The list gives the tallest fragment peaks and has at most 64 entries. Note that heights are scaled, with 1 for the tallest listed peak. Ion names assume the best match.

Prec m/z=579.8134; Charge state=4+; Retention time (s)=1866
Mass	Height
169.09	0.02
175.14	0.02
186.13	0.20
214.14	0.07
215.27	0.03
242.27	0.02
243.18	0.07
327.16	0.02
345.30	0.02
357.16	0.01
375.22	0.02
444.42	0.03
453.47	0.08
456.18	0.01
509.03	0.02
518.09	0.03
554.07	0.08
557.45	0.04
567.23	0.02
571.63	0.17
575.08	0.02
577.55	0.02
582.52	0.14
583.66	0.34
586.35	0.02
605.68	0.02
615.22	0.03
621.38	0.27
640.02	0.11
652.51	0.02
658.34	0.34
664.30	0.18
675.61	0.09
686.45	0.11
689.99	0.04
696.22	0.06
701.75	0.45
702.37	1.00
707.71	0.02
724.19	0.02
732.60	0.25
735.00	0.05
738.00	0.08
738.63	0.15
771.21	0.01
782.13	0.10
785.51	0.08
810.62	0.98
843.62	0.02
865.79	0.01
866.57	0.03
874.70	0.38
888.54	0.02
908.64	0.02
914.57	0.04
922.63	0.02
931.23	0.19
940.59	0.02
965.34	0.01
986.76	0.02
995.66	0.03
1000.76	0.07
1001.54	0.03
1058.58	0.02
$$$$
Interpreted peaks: a(2) 186.13; b(2) 214.14; y(7)++ 453.47; y(9)++ 582.52; y(15)+++ 583.66; y(16)+++ 621.38; y(10)++ 640.02; y(17)+++ 664.30; y(11)++ 675.61; y(18)+++ 701.75; y(12)++ 732.60; y(13)++ 782.13; y(14)++ 810.62; y(15)++ 874.70; y(16)++ 931.23; y(17)++ 995.66
Best candidate: NVLEIKGVNADEEYRGQLLR
Est. probability: 0.99
PTMs: none
Monoisotopic mass: 2315.2234 Da
Precursor mass error: +0.5 ppm
Intensity explained: 56%
Backbone bonds with an ion: 11 of 19
Order not fixed by the main ion series: N1-V2, Y14-R20

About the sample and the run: Conditions of this sample: run type: fraction series; organism: Candidatus Nanohaloarchaeum antarcticus with Halorubrum lacusprofundi (enrichment co-culture); material: cells (whole cell protein extract); extract: SDS-PAGE gel slice, in-gel trypsin digest; fraction: gel slice below 52 kDa. Protease used: trypsin. The instrument used was Orbitrap Fusion Lumos. Fragment m/z values are accurate only to about 0.5.